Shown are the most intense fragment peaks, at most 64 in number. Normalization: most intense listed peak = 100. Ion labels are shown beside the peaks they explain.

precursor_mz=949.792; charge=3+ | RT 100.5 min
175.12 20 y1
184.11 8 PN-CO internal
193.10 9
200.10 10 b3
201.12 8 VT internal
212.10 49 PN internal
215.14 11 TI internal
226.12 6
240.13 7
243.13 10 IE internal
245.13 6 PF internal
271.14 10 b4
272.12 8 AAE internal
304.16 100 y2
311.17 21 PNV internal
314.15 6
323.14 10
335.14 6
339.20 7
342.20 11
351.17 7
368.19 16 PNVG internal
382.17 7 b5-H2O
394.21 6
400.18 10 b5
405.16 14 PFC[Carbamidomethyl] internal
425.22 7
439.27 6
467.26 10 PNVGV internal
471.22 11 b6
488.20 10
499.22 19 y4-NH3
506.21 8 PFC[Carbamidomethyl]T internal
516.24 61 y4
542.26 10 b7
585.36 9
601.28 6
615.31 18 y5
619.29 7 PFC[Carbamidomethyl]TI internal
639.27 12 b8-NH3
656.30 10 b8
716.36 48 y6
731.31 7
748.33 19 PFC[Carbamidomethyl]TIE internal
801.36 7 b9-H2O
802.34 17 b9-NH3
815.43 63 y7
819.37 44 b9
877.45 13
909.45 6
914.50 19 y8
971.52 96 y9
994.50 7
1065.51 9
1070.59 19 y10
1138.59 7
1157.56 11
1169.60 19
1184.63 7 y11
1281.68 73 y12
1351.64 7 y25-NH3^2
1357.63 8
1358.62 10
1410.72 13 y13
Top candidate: AGAAEAANYPFC[Carbamidomethyl]TIEPNVGVVTVPDER, probability 0.99
Chemical formula: C124H191N33O42S
Calculated mass: 2846.3545 Da
Share of listed intensity explained: 81%
Bonds covered: 19 of 26
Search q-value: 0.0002
Organism: Fusobacterium nucleatum
Order not shown by the fragments: A1-A3, P10-I14, P24-D25

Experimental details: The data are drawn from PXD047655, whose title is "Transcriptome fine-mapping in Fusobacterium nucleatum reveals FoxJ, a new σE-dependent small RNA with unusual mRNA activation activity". The sample comes from Fusobacterium nucleatum subsp. nucleatum ATCC 23726. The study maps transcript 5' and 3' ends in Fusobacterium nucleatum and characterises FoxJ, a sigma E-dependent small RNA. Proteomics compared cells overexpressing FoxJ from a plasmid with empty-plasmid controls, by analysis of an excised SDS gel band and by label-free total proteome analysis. Sample details: strain: ATCC 23726; material: cells; genome: NZ_CP028109.1. Proteins were proteolysed with trypsin. Instrument: Orbitrap Fusion, HCD.